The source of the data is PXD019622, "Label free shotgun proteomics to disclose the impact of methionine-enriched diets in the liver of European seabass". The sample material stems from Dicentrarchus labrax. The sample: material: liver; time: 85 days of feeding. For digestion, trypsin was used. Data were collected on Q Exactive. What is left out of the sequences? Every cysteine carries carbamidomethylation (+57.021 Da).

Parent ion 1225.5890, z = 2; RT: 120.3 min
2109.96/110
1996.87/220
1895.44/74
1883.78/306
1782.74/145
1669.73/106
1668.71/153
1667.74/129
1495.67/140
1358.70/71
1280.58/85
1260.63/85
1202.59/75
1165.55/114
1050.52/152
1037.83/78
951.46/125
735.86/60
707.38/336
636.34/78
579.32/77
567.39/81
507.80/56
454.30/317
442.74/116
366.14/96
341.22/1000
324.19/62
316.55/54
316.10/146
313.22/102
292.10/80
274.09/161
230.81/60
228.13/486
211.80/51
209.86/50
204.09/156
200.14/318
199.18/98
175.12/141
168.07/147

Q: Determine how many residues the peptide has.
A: Its length is 22 residues.

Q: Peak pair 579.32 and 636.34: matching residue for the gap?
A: The gap is 57.02, which matches glycine (G), residue mass 57.02.

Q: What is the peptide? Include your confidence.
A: NLILITDGDSQDDVEDAGQYIR, very high, 99%

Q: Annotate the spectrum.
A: 175.12: y1, 200.14: a2, 228.13: b2, 313.22: a3, 324.19: b3-NH3, 341.22: b3, 454.30: b4, 567.39: b5, 579.32: y4, 636.34: y5, 707.38: y6, 951.46: y8, 1050.52: y9, 1165.55: y10, 1280.58: y11, 1495.67: y13, 1667.74: y15, 1782.74: y16, 1883.78: y17, 1996.87: y18, 2109.96: y19

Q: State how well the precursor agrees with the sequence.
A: Referenced to the computed m/z of 1225.5877, the error is +1.0 ppm.